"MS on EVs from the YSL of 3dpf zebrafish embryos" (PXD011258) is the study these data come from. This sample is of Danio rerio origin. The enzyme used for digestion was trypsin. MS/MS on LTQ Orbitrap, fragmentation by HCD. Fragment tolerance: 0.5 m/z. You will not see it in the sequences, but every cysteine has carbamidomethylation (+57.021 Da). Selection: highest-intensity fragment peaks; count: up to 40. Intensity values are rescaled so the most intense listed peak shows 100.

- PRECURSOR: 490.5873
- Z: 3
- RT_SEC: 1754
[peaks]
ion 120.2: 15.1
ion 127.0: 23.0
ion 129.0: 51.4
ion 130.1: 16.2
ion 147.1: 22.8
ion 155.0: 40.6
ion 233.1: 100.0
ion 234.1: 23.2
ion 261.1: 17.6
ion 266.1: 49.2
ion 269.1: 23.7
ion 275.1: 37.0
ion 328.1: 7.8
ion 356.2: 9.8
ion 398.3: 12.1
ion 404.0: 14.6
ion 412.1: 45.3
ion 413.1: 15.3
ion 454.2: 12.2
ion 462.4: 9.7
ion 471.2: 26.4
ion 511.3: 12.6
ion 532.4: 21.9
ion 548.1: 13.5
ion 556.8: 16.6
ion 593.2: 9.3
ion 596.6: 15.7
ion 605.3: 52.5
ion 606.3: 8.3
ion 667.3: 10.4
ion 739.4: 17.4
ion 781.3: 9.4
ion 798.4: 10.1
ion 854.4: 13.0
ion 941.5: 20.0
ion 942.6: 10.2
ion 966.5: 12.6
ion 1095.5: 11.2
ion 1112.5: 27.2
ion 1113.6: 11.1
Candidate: IFPGNSDNNVHKK
Posterior probability: 99%
Other candidates: n/a
Mods: none; Formula: C64H100N20O20; Calculated mass: 1468.7423 Da; Mass error: -1.5 ppm; Intensity explained: 62%; Bond coverage: 9 of 12; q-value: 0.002; Protein match: Milk fat globule EGF and factor V/VIII domain-containing b (mfge8b, A0A2R8QFX4); Protein's organism: Danio rerio; Neutral mass: 1468.740 Da; Residues whose order the peaks leave open: I1-F2, G4-N5
Fragment matches: 147.1 y1 +K, 275.1 y2 +K, 412.1 y3 +H, 511.3 y4 +V, 739.4 y6 +NN, 854.4 y7 +D, 941.5 y8 +S, 1112.5 y10 +GN, 556.8 y10(2+), 605.3 y11(2+) +P, 404.0 y11(3+), 261.1 b2 +IF, 129.0 y1-18, 462.4 y8-18(2+), 1095.5 y10-17, 233.1 a2, 471.2 y8(2+) or b9-18(2+), 120.2 Imm-F, 413.1 y3 13C, 942.6 y8 13C, 1113.6 y10 13C